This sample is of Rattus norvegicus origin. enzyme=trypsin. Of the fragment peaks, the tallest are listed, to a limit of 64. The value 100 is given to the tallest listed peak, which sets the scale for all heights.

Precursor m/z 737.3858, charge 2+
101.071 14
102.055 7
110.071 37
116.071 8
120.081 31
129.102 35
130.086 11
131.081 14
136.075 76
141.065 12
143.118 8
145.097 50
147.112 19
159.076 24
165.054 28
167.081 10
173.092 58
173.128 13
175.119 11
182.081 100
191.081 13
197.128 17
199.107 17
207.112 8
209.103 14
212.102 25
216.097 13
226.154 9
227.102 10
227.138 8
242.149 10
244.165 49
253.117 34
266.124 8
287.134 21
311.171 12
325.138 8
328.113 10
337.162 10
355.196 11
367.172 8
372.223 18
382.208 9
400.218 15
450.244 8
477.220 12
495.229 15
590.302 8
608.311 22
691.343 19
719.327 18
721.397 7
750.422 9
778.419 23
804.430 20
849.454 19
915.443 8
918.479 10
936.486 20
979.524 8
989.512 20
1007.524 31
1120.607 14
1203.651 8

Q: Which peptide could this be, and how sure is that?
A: {"ASAGLLGAHASAITAY": "99%"}

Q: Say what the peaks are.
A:
m/z 182.081: y1 +Y
m/z 253.117: y2 +A
m/z 159.076: b2 +AS
m/z 287.134: b4 +AG
m/z 400.218: b5 +L
m/z 778.419: b9
m/z 849.454: b10 +A
m/z 936.486: b11 +S
m/z 1007.524: b12 +A
m/z 1120.607: b13 +I
m/z 141.065: b2-H2O
m/z 212.102: b3-H2O
m/z 382.208: b5-H2O
m/z 918.479: b11-H2O
m/z 989.512: b12-H2O
m/z 1203.651: b14-H2O
m/z 131.081: a2
m/z 372.223: a5
m/z 750.422: a9
m/z 979.524: a12
m/z 145.097: internal TA-CO
m/z 173.092: internal TA
m/z 209.103: internal AH
m/z 216.097: internal SAG
m/z 242.149: internal AGL
m/z 266.124: internal GAH
m/z 337.162: internal GAHA
m/z 367.172: internal AHAS
m/z 110.071: immonium H
m/z 136.075: immonium Y

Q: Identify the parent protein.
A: Complement C4 (C4, P08649), residues 1178 to 1193; it is shared, with other genes numbering 3.